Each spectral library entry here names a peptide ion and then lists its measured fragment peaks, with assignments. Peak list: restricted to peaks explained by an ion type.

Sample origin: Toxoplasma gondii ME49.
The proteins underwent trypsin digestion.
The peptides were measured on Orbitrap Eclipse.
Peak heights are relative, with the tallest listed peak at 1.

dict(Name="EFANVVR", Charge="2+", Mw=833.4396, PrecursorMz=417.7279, peakList=[(84.04, 0.181, "E-H2O immonium"), (87.06, 0.081, "N immonium"), (102.05, 0.184, "a1"), (120.08, 0.878, "F immonium"), (158.09, 0.106, "y1-NH3"), (175.12, 0.641, "y1"), (186.09, 0.268, "int. AN"), (249.12, 0.501, "a2"), (257.16, 0.170, "y2-NH3"), (259.11, 0.113, "b2-H2O"), (274.19, 0.400, "y2"), (285.16, 0.114, "int. ANV"), (373.26, 0.320, "y3"), (470.27, 0.225, "y4-NH3"), (487.30, 0.564, "y4"), (541.31, 0.209, "y5-NH3"), (558.34, 1.000, "y5"), (705.40, 0.082, "y6")])
Conf.: confident

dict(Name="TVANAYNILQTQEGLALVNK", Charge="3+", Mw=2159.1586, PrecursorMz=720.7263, peakList=[(129.10, 0.451, "y1-H2O"), (136.08, 0.256, "Y immonium"), (147.11, 0.161, "y1"), (173.13, 0.942, "a2"), (201.12, 1.000, "b2"), (212.10, 0.155, "int. QT-H2O"), (230.11, 0.206, "int. QT"), (242.15, 0.205, "int. LQ"), (261.16, 0.481, "y2"), (300.16, 0.202, "int. EGL"), (360.22, 0.226, "y3"), (473.31, 0.238, "y4"), (544.35, 0.226, "y5"), (591.83, 0.143, "y11-H2O^2"), (714.45, 0.482, "y7"), (717.32, 0.159, "b7-NH3"), (734.35, 0.278, "b7"), (830.41, 0.169, "b8-NH3"), (843.49, 0.377, "y8"), (847.43, 0.403, "b8"), (971.55, 0.305, "y9"), (1072.60, 0.573, "y10")])
Conf.: confident

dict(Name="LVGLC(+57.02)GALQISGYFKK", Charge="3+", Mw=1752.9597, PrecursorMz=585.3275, peakList=[(129.10, 0.201, "y1-H2O"), (133.04, 0.189, "C(cam) immonium"), (136.08, 0.073, "Y immonium"), (143.12, 0.143, "int. GL-CO"), (147.11, 0.093, "y1"), (171.11, 0.074, "int. GL"), (185.16, 1.000, "a2"), (213.16, 0.268, "b2"), (218.06, 0.071, "int. C(+57.02)G"), (242.15, 0.074, "int. LQ"), (270.18, 0.179, "b3"), (275.21, 0.123, "y2"), (276.17, 0.127, "int. FK"), (289.10, 0.281, "int. C(+57.02)GA"), (331.14, 0.119, "int. GLC(+57.02)"), (402.18, 0.079, "int. LC(+57.02)GA"), (422.28, 0.120, "y3"), (642.36, 0.173, "y5"), (671.35, 0.127, "b7"), (686.36, 0.351, "y12^2"), (729.39, 0.526, "y6"), (771.41, 0.349, "y14^2"), (771.91, 0.573, "y14^2 13C"), (820.94, 0.066, "y15^2"), (821.45, 0.120, "y15^2 13C"), (842.48, 0.433, "y7"), (953.51, 0.195, "y8-NH3"), (970.53, 0.287, "y8"), (1083.62, 0.325, "y9"), (1154.65, 0.091, "y10"), (1211.67, 0.343, "y11"), (1371.70, 0.098, "y12"), (1372.71, 0.101, "y12 13C")])
Conf.: confident

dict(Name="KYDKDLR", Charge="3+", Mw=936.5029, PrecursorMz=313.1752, peakList=[(84.08, 1.000, "K-NH3 immonium"), (86.10, 0.049, "L/I immonium"), (88.04, 0.028, "D immonium"), (112.09, 0.021, "R-NH3 immonium"), (136.08, 0.470, "Y immonium"), (158.09, 0.042, "y1-NH3"), (175.12, 0.199, "y1"), (244.13, 0.015, "int. DK"), (257.65, 0.027, "y4-NH3^2"), (266.17, 0.019, "y4^2"), (271.18, 0.033, "y2-NH3"), (288.20, 0.500, "y2"), (323.68, 0.018, "y5^2"), (359.16, 0.016, "int. DKD"), (390.17, 0.027, "b3-NH3"), (396.21, 0.013, "y6-H2O^2"), (403.23, 0.134, "y3"), (407.19, 0.016, "b3"), (522.22, 0.013, "int. YDKD"), (531.32, 0.064, "y4"), (629.33, 0.015, "y5-NH3"), (646.35, 0.111, "y5")])
Conf.: confident

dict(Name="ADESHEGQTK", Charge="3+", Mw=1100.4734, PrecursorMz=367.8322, peakList=[(84.04, 0.457, "E-H2O immonium"), (84.08, 0.886, "K-NH3 immonium"), (102.05, 0.353, "E immonium"), (110.07, 1.000, "H immonium"), (129.10, 0.982, "y1-H2O"), (130.09, 0.567, "y1-NH3"), (147.11, 0.550, "y1"), (159.08, 0.395, "a2"), (217.08, 0.702, "int. ES"), (225.10, 0.277, "int. SH"), (230.15, 0.262, "y2-H2O"), (245.08, 0.306, "int. DE"), (248.16, 0.400, "y2"), (350.17, 0.518, "y6^2"), (393.69, 0.533, "y7^2"), (433.24, 0.598, "y4"), (544.27, 0.319, "y5-H2O"), (562.28, 0.940, "y5"), (699.35, 0.437, "y6"), (786.36, 0.295, "y7")])
Conf.: confident